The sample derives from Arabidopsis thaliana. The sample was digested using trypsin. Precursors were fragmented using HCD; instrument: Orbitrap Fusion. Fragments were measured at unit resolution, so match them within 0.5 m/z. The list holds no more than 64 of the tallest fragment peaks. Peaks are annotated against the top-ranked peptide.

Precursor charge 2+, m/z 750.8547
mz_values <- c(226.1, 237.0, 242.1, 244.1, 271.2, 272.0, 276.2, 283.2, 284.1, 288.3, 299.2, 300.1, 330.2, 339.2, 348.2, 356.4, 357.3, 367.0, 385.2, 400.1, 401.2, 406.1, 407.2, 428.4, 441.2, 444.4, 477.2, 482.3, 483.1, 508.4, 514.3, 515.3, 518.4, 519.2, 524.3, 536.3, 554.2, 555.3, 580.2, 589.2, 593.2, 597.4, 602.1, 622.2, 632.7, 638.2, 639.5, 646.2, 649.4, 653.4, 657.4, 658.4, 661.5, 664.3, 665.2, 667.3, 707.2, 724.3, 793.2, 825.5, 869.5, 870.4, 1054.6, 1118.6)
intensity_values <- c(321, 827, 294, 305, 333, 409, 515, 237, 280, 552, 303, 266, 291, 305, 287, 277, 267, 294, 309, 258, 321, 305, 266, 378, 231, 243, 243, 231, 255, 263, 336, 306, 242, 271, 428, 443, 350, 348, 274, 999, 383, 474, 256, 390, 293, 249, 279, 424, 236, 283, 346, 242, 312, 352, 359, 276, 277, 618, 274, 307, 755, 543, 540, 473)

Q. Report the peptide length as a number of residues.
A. 15 amino acid residues.

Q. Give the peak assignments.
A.
- 237.0: y2
- 276.2: b3
- 348.2: y3-18
- 519.2: y5-17
- 536.3: y5
- 554.2: b5
- 649.4: b6-18
- 664.3: y7
- 667.3: b6
- 724.3: b7

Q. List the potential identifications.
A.
1) AGFYDIGIGAGLESM, 99%

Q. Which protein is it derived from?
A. 3-ketoacyl-CoA thiolase 1, peroxisomal (KAT1, Q8LF48), residues 146 to 160; it is shared, with other genes numbering 1.

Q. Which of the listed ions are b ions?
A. b3, b5, b6 and b7.